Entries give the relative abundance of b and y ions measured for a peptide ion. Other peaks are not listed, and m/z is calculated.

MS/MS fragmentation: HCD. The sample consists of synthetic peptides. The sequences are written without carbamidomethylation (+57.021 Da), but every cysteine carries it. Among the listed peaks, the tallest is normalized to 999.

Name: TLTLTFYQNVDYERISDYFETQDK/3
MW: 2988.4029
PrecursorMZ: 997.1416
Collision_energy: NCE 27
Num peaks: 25
147.113 119 y1
215.139 999 b2
262.140 124 y2
316.187 752 b3
390.198 81 y3
429.271 125 b4
491.246 296 y4
530.318 90 b5
620.289 106 y5
701.336 91 y11^2
767.357 153 y6
847.389 87 y13^2
904.902 179 y14^2
930.420 427 y7
954.437 103 y15^2
1011.458 349 y16^2
1045.447 55 y8
1075.487 294 y17^2
1132.479 101 y9
1157.019 706 y18^2
1230.553 606 y19^2
1281.077 897 y20^2
1337.619 152 y21^2
1388.143 327 y22^2
1693.770 63 y13

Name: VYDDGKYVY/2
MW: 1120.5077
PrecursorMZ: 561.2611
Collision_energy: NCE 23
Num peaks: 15
182.081 324 y1
263.139 388 b2
281.150 35 y2
378.166 94 b3
421.190 13 b7^2
470.724 60 b8^2
493.193 17 b4
511.727 80 y8^2
629.329 40 y5
678.309 174 b6
744.356 190 y6
841.373 133 b7
859.383 999 y7
940.441 304 b8
1022.447 226 y8

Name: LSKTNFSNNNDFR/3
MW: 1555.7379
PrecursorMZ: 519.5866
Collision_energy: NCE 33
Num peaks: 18
175.119 359 y1
201.123 229 b2
322.187 999 y2
389.708 32 b7^2
430.266 31 b4
437.214 312 y3
544.309 129 b5
551.257 421 y4
665.300 517 y5
678.818 140 y11^2
691.377 108 b6
722.334 162 y12^2
778.409 166 b7
779.343 491 y6
866.375 221 y7
892.452 39 b8
1127.486 74 y9
1228.534 60 y10

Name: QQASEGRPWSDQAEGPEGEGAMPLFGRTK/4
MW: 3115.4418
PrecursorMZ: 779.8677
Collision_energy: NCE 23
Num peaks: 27
147.113 72 y1
257.124 328 b2
328.162 78 b3
409.748 381 y7^2
475.268 155 y8^2
497.254 88 y14^3
516.261 85 y15^3
539.297 115 y10^2
603.819 93 y11^2
608.352 129 y5
621.779 110 b11^2
632.329 184 y12^2
696.851 94 y13^2
721.326 172 b13^2
745.377 759 y14^2
773.888 999 y15^2
785.848 124 b14^2
787.371 233 y22^3
818.488 822 y7
838.409 859 y16^2
839.404 436 y23^3
858.412 767 y24^3
873.928 599 y17^2
901.426 425 y25^3
930.436 739 y26^3
954.115 651 y27^3
1084.467 181 b21^2